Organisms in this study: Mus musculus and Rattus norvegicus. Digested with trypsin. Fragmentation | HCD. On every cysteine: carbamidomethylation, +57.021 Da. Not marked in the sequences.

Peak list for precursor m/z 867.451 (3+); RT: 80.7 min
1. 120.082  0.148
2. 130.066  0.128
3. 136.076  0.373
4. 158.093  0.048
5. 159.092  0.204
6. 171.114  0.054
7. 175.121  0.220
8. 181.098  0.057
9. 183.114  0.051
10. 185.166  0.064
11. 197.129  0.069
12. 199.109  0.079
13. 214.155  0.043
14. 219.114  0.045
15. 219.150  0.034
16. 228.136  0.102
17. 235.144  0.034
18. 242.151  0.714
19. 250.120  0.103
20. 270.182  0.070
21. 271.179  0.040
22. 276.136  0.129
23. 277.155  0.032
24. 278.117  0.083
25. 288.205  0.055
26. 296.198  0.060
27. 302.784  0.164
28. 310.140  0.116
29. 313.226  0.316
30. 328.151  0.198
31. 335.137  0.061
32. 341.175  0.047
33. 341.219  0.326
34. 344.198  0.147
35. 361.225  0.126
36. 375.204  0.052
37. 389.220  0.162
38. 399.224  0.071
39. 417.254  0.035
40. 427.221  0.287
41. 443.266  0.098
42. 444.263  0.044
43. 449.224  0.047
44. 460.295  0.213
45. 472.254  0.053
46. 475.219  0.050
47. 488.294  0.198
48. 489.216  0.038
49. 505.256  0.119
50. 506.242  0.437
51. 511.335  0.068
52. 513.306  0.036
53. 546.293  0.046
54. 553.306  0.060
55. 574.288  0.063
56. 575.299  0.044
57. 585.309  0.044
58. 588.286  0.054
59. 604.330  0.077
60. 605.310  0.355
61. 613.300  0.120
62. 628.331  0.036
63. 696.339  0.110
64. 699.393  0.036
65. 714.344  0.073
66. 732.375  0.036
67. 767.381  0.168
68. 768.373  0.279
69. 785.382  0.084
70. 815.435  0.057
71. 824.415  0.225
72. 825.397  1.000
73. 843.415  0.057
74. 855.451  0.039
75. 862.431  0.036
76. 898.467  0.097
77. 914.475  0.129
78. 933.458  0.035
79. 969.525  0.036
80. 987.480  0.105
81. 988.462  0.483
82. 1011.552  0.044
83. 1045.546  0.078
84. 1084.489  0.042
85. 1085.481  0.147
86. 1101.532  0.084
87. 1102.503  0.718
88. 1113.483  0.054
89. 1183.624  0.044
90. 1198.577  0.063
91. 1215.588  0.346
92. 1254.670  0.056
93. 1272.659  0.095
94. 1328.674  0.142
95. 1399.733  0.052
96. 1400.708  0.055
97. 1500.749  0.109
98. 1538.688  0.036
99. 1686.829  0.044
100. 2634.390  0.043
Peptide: unknown
Measured neutral mass: 2599.331 Da